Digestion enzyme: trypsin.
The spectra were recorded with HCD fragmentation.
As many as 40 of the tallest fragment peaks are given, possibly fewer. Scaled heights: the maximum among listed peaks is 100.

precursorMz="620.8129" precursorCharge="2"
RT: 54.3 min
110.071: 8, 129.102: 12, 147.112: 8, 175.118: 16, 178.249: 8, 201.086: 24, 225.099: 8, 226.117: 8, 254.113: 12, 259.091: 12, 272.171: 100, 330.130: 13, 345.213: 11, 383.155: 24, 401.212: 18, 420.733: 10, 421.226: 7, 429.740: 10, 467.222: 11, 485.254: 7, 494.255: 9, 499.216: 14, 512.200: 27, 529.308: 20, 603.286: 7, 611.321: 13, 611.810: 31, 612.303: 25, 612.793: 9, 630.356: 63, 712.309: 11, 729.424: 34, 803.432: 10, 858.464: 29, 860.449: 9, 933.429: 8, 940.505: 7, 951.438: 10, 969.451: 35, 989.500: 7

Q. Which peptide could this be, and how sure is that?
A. (-17.03)-QAAEEVTKEPR
ID confidence: 0.99
Next best: n/a

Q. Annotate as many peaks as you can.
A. 175.12 -> y_1, 201.09 -> internal-AE, 226.12 -> a_3, 254.11 -> b_3, 259.09 -> internal-EE, 272.17 -> y_2, 330.13 -> internal-AEE, 383.16 -> b_4, 401.21 -> y_3, 420.73 -> y_7-H2O^2+, 421.23 -> y_7-NH3^2+, 429.74 -> y_7^2+, 485.25 -> y_8-H2O^2+, 494.26 -> y_8^2+, 512.20 -> b_5, 529.31 -> y_4, 611.81 -> parent-H2O^2+, 612.30 -> parent-NH3^2+, 630.36 -> y_5, 712.31 -> b_7, 729.42 -> y_6, 858.46 -> y_7, 951.44 -> b_9-H2O, 969.45 -> b_9